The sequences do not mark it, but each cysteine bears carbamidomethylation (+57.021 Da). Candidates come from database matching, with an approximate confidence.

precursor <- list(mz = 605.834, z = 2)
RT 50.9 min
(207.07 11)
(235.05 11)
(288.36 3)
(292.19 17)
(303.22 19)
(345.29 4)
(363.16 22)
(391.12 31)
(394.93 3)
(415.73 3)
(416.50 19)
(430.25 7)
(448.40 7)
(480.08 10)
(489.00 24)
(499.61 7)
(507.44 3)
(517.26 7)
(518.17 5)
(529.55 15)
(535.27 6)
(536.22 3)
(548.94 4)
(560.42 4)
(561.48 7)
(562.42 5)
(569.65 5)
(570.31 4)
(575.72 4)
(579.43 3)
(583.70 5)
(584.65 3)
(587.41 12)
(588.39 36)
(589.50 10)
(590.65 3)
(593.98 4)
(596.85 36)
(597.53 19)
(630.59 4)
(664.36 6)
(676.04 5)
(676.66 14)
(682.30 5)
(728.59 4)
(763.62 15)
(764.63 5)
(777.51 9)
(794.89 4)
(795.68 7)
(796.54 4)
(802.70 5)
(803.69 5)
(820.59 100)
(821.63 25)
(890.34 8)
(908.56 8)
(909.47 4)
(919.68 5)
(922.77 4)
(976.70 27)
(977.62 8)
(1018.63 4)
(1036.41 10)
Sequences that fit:
* SFGVGSFLLQR (99%)
PTMs: none | Backbone bonds with an ion: 9 of 10 | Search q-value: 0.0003 | Observed mass: 1209.653 Da
Fragment assignments: 820.59 [y7] | 596.85 [prec-H2O++] | 391.12 [b4] | 976.70 [y9] | 821.63 [y7 M+1] | 489.00 [y9++] | 363.16 [a4] | 416.50 [y3] | 303.22 [y2] | 292.19 [b3] | 529.55 [y4] | 763.62 [y6] | 676.66 [y5] | 207.07 [a2] | 235.05 [b2] | 480.08 [y9-H2O++] | 1036.41 [b10] | 777.51 [b8-H2O] | 908.56 [b9] | 977.62 [y9 M+1] | 430.25 [b5-H2O] | 517.26 [b6-H2O] | 448.40 [b5] | 795.68 [b8] | 535.27 [b6] | 664.36 [b7-H2O] | 764.63 [y6 M+1] | 682.30 [b7] | 919.68 [y8] | 909.47 [b9 M+1] | 796.54 [b8 M+1] | 1018.63 [b10-H2O]

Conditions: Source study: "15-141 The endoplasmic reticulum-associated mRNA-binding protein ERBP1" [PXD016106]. The sample analysed here came from Trypanosoma brucei. Recorded for this sample: material: bloodstream-form cells, affinity-purified protein complexes; extract: tandem affinity purification eluate. Enzyme used for proteolysis: trypsin. The mass spectrometer used was LTQ Orbitrap, with CID as the fragmentation method. MS2 resolution: low (0.5 m/z tolerance).